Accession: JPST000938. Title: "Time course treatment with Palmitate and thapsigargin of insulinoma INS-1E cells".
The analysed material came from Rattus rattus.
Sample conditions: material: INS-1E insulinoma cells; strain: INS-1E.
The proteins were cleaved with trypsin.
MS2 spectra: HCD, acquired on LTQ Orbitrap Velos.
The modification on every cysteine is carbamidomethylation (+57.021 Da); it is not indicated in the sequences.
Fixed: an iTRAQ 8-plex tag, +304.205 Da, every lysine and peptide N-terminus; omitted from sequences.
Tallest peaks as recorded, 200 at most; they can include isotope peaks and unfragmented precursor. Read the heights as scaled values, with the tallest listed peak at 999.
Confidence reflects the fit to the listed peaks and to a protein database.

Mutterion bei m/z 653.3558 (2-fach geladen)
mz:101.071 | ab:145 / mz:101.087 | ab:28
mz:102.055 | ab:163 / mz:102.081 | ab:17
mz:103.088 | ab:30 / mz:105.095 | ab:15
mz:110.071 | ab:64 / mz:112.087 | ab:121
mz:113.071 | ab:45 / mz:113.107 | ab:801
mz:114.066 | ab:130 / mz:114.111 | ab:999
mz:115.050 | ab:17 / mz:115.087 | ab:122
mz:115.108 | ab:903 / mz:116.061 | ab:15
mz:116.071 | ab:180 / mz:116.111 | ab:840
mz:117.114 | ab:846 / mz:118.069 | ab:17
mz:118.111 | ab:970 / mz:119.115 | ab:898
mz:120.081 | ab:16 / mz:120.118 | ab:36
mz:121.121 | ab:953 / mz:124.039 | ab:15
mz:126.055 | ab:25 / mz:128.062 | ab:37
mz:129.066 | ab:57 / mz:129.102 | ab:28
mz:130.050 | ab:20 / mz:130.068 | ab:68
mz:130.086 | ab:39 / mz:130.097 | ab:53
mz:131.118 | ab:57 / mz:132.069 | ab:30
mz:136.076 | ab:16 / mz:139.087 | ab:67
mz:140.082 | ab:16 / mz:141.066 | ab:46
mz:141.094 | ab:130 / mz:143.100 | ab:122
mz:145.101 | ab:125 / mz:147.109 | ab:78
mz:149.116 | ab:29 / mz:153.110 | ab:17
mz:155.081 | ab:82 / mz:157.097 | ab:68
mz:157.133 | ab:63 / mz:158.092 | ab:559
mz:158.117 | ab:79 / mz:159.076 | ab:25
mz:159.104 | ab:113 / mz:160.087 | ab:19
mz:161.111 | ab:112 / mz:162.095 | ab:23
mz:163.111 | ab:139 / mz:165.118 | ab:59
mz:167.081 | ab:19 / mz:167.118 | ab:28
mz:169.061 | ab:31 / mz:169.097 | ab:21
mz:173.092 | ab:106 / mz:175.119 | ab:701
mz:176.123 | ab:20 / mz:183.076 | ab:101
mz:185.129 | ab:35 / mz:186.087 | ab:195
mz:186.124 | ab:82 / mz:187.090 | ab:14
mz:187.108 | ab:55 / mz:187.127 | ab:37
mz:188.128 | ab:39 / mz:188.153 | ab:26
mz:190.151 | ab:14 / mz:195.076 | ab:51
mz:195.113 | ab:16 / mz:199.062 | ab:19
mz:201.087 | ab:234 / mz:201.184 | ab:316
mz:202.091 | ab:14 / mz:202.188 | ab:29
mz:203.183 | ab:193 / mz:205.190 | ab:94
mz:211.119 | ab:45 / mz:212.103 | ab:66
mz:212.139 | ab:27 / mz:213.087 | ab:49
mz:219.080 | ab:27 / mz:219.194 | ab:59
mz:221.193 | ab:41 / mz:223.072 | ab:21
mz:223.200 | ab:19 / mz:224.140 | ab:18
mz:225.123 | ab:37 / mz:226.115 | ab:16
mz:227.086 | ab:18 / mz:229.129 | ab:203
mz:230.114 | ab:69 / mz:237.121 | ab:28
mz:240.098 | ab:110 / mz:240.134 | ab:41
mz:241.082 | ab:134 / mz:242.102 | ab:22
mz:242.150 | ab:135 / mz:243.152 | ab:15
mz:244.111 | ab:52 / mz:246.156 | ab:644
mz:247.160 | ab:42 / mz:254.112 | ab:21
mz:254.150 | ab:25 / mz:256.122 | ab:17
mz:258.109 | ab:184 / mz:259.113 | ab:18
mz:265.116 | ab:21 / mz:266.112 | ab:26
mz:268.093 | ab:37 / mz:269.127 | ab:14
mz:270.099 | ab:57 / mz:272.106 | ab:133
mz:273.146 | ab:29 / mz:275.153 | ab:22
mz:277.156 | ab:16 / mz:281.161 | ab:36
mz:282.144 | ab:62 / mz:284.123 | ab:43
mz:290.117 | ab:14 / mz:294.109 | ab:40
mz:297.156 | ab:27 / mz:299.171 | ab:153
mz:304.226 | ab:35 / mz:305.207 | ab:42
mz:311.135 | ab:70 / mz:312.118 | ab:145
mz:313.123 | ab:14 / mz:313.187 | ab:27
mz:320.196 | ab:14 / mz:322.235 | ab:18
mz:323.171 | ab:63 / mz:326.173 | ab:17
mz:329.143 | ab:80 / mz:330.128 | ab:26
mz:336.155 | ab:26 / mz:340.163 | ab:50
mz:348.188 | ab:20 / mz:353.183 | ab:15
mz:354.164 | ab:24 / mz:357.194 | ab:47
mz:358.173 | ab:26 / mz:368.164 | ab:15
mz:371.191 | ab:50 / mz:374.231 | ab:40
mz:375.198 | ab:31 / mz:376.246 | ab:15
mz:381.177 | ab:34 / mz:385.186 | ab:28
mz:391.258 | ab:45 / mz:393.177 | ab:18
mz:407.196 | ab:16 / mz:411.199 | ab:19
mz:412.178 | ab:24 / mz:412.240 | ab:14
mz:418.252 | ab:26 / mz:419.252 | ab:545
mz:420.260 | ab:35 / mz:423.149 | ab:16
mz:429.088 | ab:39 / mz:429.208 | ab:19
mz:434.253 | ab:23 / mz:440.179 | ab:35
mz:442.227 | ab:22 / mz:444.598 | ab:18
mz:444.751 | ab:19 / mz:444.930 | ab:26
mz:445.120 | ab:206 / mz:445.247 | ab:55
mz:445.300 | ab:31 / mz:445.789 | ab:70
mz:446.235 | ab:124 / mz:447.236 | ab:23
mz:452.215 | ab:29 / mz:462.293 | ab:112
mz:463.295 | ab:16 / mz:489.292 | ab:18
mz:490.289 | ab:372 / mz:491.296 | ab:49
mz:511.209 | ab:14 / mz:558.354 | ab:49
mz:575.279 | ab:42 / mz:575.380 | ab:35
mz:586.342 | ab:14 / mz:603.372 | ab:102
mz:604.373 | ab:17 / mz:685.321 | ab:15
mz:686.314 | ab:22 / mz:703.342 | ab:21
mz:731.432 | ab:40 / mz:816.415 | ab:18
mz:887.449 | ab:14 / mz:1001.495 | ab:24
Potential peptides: {"NALQEAEAR": "near certain"}
Mods: only the fixed ones; Molecular formula: C47[13C]7H92N17[15N]O19; Matched intensity: 62%
Fragment annotation: 175.119 = y1 | 246.156 = y2 | 375.198 = y3 | 446.235 = y4 | 575.279 = y5 | 703.342 = y6 | 816.415 = y7 | 887.449 = y8 | 419.252 = b1 | 490.289 = b2 | 603.372 = b3 | 731.432 = b4 | 158.092 = y1-NH3 | 229.129 = y2-NH3 | 357.194 = y3-H2O | 358.173 = y3-NH3 | 429.208 = y4-NH3 | 685.321 = y6-H2O | 686.314 = y6-NH3 | 586.342 = b3-NH3 | 391.258 = a1 | 462.293 = a2 | 575.380 = a3 | 311.135 = QEA-H2O internal | 312.118 = EAE-H2O internal | 313.187 = ALQ internal | 329.143 = QEA internal | 330.128 = EAE internal | 353.183 = LQE-H2O internal | 371.191 = LQE internal | 442.227 = ALQE internal | 101.071 = imm(Q) | 102.055 = imm(E) | 112.087 = imm(R-NH3) | 305.207 = intact tag | 113.107 = reporter | 114.111 = reporter | 115.108 = reporter | 116.111 = reporter | 117.114 = reporter | 118.111 = reporter | 119.115 = reporter | 120.118 = reporter | 121.121 = reporter | 176.123 = y1 isotope | 247.160 = y2 isotope | 313.123 = EAE-H2O internal isotope | 420.260 = b1 isotope | 447.236 = y4 isotope | 463.295 = a2 isotope | 491.296 = b2 isotope | 604.373 = b3 isotope